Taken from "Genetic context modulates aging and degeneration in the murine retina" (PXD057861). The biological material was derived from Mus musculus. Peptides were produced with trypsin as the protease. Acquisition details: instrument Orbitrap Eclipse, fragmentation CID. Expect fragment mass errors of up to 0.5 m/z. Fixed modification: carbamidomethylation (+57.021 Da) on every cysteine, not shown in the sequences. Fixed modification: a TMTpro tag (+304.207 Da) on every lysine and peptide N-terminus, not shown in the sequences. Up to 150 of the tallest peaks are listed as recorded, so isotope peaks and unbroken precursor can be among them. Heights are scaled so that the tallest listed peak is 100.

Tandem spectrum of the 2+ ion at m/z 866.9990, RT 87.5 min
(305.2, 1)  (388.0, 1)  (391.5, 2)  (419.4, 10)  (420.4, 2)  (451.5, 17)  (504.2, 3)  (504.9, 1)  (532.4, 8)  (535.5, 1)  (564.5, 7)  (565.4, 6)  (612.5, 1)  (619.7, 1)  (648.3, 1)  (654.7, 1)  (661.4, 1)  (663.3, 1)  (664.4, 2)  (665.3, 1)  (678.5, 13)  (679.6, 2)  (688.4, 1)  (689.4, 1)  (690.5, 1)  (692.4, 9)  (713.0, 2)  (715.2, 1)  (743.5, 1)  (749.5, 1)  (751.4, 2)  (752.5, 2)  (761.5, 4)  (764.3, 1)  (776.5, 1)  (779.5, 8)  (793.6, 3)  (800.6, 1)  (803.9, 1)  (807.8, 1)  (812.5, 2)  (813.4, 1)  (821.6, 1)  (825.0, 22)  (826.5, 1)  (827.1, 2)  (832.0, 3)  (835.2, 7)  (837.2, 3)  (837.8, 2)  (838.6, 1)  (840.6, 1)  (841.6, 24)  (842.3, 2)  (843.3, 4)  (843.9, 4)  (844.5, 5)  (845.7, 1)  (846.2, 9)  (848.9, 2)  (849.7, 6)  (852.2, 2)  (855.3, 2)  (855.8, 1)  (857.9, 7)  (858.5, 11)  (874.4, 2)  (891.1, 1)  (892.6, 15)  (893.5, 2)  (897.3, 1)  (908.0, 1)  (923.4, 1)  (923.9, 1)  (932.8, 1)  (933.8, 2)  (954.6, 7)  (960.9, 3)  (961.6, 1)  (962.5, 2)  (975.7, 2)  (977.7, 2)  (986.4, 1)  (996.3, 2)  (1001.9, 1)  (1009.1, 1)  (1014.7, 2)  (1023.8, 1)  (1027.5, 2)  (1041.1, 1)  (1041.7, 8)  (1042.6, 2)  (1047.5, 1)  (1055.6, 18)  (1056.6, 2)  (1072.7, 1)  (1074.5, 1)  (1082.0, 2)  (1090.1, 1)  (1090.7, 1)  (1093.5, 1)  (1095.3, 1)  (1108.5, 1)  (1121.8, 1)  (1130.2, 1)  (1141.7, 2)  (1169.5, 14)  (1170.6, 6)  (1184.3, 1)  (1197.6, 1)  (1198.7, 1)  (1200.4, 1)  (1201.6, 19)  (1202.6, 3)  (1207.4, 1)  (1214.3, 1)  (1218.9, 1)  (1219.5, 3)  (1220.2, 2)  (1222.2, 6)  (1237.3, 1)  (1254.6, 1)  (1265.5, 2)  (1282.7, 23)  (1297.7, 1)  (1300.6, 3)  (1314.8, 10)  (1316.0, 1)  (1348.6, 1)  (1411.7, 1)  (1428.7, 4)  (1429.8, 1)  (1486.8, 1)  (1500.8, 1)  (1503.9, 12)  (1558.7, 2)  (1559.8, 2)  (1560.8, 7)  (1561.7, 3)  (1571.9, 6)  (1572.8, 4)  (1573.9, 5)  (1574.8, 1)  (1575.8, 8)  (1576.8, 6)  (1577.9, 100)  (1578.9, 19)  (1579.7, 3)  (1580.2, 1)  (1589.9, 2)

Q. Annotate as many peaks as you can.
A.
  451.5 y(1) +K
  564.5 y(2) +L
  678.5 y(3) +N
  841.6 y(4) +Y
  954.6 y(5) +I
  1041.7 y(6) +S
  1201.6 y(7) +C
  1314.8 y(8) +I
  419.4 b(1) +N
  532.4 b(2) +I
  692.4 b(3) +C
  779.5 b(4) +S
  892.6 b(5) +I
  1055.6 b(6) +Y
  1282.7 b(8) +NL
  761.5 b(4)-18
  391.5 a(1)
  1141.7 a(7)
  420.4 b(1) M+1
  679.6 y(3) M+1
  893.5 b(5) M+1
  1042.6 y(6) M+1
  1056.6 b(6) M+1
  1202.6 y(7) M+1

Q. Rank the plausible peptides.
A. NICSIYNLK
Probability correct: 0.99

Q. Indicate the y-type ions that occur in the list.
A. y1, y2, y3, y4, y5, y6, y7 and y8.